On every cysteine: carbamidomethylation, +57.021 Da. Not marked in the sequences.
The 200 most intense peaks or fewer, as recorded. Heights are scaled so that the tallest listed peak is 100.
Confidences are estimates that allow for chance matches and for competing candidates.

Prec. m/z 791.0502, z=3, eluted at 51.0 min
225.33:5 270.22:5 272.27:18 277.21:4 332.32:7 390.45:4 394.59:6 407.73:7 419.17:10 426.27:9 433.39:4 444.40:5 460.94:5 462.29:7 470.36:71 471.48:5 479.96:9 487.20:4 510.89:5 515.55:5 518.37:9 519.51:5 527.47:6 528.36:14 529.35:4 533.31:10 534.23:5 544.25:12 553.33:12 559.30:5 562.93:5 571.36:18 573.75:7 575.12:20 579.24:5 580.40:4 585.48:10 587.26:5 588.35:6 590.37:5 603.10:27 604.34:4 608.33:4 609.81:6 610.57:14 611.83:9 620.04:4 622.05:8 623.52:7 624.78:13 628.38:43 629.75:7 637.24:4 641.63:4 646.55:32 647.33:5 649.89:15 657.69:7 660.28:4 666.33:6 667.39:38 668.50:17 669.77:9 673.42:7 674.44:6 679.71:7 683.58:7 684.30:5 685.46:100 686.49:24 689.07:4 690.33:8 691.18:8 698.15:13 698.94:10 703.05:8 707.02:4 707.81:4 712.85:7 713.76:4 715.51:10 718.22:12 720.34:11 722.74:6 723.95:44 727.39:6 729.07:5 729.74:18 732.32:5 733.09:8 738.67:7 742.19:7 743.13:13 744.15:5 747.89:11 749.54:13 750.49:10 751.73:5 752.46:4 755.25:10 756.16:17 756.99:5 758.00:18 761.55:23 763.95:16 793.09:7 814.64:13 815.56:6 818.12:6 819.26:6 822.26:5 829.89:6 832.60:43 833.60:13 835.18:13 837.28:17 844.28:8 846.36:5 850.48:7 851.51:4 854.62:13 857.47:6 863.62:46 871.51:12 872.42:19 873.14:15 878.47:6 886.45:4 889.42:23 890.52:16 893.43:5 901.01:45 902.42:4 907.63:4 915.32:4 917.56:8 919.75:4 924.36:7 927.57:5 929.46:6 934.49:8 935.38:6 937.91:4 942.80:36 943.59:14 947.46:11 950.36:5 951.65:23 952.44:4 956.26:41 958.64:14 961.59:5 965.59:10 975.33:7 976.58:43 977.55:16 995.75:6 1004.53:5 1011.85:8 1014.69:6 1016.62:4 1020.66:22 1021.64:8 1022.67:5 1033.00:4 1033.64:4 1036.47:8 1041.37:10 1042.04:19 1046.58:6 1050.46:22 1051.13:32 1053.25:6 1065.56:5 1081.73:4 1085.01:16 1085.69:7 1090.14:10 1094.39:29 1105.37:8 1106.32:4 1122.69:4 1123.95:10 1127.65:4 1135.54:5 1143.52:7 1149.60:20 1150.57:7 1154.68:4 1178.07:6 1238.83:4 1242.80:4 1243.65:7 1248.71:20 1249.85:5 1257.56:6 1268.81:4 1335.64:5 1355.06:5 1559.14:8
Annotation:
685.46  y(7)
470.36  y(4)
863.62  y(16)++
901.01  b(17)++
832.60  y(8)
976.58  y(10)
628.38  y(6)
956.26  y(18)++
667.39  y(7)-H2O or y(13)-H2O++
942.80  b(18)-H2O++
646.55  b(6)
1094.39  y(20)++
686.49  y(7) 13C
761.55  b(14)-H2O++
951.65  b(18)++
889.42  y(9)
1050.46  b(20)++
1020.66  b(9) or y(19)++
1149.60  b(10)
1248.71  b(11)
872.42  b(16)++ or y(9)-NH3
571.36  y(5)
758.00  y(14)++
272.27  y(2)
977.55  y(10) 13C
890.52  y(9) 13C
624.78  b(11)++
833.60  y(8) 13C
835.18  b(15)-H2O++
854.62  y(16)-H2O++
553.33  y(11)-H2O++ or y(5)-H2O
871.51  y(9)-H2O
1090.14  b(21)-H2O++
715.51  a(7)
518.37  b(5)
611.83  y(12)++
733.09  b(13)-H2O++
1150.57  b(10) 13C
332.32  b(3)
857.47  b(8)
471.48  y(4) 13C
927.57  y(17)++
1249.85  b(11) 13C
Proposed peptide: LAFEGKPNYEVM[Oxidation]SGFGGTPTPR (high)
Mods: oxidation on M12
Elemental formula: C106H159N27O33S
Theoretical neutral mass: 2370.1314 Da
Precursor error: -1.1 ppm
Cleavages seen: 16 of 21
Residues the ladder does not order: L1-A2, P7-N8, Y9-E10, P19-T20, P21-R22

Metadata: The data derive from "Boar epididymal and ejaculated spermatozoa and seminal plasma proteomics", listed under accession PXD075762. The sample was sourced from Sus scrofa domesticus. Peptides were generated by digestion with trypsin. Fragmentation: CID; instrument: LTQ Orbitrap Velos. The fragment scans are low resolution (about ±0.5 m/z).